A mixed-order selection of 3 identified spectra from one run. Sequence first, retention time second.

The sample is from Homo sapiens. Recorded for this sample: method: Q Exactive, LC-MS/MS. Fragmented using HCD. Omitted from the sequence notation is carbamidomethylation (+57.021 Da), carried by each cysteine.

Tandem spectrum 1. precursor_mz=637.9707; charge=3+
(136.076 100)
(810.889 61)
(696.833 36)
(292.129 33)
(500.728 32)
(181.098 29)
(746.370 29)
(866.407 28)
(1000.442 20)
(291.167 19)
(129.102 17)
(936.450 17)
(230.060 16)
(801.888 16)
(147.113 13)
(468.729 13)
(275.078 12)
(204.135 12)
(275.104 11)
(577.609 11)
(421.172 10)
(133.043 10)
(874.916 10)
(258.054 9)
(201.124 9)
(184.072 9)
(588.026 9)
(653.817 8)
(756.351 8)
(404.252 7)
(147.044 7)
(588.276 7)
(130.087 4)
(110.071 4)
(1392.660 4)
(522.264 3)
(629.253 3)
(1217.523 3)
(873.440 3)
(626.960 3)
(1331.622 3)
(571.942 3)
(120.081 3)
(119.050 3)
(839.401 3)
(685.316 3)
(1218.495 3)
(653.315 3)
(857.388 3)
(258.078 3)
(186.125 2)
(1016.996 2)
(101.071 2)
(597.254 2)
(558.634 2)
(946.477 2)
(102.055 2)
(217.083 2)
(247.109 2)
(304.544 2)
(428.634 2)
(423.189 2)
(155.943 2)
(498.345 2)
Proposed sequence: YQEVSTEEQREEISGK
Confidence: near certain
Not ruled out: n/a
Peak identities:
101.071	imm. Q
102.055	imm. E
129.102	y1-H2O
130.087	y1-NH3
136.076	imm. Y
147.113	y1
186.125	y2-H2O
201.124	internal-IS
204.135	y2
275.104	b2-NH3
291.167	y3
292.129	b2
404.252	y4
421.172	b3
653.315	y11++
696.833	y12++
746.370	y13++
801.888	y14-H2O++
810.889	y14++
866.407	y15-NH3++
874.916	y15++
1392.660	y12
RT: 58.9 min

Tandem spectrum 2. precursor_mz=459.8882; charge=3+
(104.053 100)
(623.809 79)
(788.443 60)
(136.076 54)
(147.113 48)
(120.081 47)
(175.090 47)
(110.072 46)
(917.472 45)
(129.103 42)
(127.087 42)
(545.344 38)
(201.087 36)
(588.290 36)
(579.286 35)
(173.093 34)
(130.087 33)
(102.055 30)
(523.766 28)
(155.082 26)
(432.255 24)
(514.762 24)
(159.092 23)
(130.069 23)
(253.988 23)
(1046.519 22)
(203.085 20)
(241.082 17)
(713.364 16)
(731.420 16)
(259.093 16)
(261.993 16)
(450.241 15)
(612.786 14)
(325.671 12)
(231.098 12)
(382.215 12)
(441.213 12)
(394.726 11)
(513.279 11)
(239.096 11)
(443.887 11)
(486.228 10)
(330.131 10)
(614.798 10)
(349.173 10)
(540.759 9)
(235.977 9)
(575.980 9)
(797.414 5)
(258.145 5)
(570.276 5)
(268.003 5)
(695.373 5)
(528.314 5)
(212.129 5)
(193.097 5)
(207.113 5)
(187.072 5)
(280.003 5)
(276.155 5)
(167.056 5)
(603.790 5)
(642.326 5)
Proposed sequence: MAEEEGWIREK
Confidence: near certain
Not ruled out: n/a
Peak identities:
102.055	imm. E
104.053	imm. M
129.103	y1-H2O
130.069	y2-NH3++
130.087	y1-NH3
147.113	y1
159.092	imm. W
173.093	internal-AE-CO
175.090	a2
187.072	internal-EG
201.087	internal-AE
203.085	b2
231.098	internal-EE-CO
241.082	internal-EE-H2O
258.145	y2-H2O
259.093	internal-EE
276.155	y2
330.131	internal-AEE
394.726	y6++
432.255	y3
450.241	y7-H2O++
514.762	y8-H2O++
523.766	y8++
528.314	y4-NH3
545.344	y4
579.286	y9-H2O++
588.290	y9++
614.798	y10-H2O++
623.809	y10++
731.420	y5
788.443	y6
1046.519	y8
RT: 76.4 min

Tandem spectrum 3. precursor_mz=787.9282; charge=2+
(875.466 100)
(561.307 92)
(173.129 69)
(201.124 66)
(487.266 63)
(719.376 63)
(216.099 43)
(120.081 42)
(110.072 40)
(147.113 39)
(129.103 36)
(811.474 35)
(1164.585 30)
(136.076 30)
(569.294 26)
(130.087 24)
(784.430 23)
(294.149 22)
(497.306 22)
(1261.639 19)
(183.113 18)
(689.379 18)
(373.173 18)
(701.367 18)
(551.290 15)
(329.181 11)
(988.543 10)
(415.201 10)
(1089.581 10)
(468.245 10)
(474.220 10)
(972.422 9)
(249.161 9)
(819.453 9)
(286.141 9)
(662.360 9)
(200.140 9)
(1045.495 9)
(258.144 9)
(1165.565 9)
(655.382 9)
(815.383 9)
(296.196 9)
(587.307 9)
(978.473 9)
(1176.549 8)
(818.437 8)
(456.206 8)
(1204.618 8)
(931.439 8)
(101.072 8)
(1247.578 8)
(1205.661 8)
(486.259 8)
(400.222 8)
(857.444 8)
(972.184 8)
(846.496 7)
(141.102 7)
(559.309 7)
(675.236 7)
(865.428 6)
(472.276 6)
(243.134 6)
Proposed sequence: ISLGDTIGVGTPGIM[Oxidation]K
Confidence: near certain
Not ruled out: n/a
Peak identities:
129.103	y1-H2O
130.087	y1-NH3
147.113	y1
173.129	a2
183.113	b2-H2O
201.124	b2
258.144	internal-SLG
286.141	internal-LGD
294.149	y2
296.196	b3-H2O
373.173	internal-SLGD
415.201	internal-PGIM[Oxidation]
468.245	b5-H2O
486.259	b5
497.306	y5-CH4SO
559.309	a6
561.307	y5
569.294	b6-H2O
587.307	b6
655.382	y7-CH4SO
662.360	y6
701.367	y7-H2O
719.376	y7
818.437	y8
857.444	y9-H2O
875.466	y9
988.543	y10
1089.581	y11
1204.618	y12
1261.639	y13
RT: 139.2 min